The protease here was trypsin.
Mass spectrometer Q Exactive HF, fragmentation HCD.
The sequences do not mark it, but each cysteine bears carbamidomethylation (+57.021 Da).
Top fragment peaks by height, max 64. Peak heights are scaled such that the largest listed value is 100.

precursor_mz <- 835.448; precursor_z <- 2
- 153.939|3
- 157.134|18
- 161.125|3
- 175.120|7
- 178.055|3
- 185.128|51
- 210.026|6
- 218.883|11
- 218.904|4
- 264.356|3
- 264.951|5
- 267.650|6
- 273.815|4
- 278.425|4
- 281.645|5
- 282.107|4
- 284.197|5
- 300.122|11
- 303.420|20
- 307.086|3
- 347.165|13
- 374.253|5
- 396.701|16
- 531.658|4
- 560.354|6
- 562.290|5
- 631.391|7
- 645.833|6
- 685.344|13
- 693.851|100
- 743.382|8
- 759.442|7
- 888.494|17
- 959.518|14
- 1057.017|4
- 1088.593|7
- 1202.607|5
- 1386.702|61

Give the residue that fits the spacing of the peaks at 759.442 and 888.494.
The gap is 129.052, which matches glutamate (E), residue mass 129.043.

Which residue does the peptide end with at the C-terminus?
Arginine [R].

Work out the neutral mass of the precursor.
Computed: 1668.881 Da. Method: (m/z − 1.00728) × 2.

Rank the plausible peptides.
ALVPSDQAEQASVAKR (99%)

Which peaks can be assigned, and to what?
a2+	157.134
y1+	175.120
b2+	185.128
b3+	284.197
y3+	374.253
y5+	560.354
y6+	631.391
y13-NH3++	685.344
y13++	693.851
y14++	743.382
y7+	759.442
y8+	888.494
y9+	959.518
y11+	1202.607
y13+	1386.702